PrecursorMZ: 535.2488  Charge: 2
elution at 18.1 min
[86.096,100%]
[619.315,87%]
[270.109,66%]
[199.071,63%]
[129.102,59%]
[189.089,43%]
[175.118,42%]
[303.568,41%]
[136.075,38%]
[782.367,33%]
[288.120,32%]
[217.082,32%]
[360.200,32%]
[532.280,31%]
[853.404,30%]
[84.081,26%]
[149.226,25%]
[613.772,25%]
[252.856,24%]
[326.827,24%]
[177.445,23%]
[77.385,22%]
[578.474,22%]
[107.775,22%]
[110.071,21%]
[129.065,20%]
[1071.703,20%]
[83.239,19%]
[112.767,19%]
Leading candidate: DTAYSTAAGGR
Confidence: confident
Chemical formula: C43H68N14O18 | Calculated mass: 1068.4836 Da | Backbone bonds with an ion: 6 of 10 | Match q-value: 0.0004 | Source protein: Integrin alpha-2 (ITGA2, P53710) | Position in protein: 250-260 | Precursor neutral mass: 1068.483 Da
Peaks accounted for: y(7) 619.315, b(3)-H2O 270.109, b(2)-H2O 199.071, a(2) 189.089, y(1) 175.118, imm Y 136.075, y(8) 782.367, b(3) 288.120, b(2) 217.082, y(4) 360.200, y(6) 532.280, y(9) 853.404, int AG 129.065

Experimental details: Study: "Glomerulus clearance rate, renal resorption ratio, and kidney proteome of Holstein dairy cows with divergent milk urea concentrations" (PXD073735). organism=Bos taurus. Sample details: strain: German Holstein; material: kidney cortex and medulla; medium: total mixed ration, 15% crude protein. Digestion was done with trypsin. Acquired on Q Exactive HF.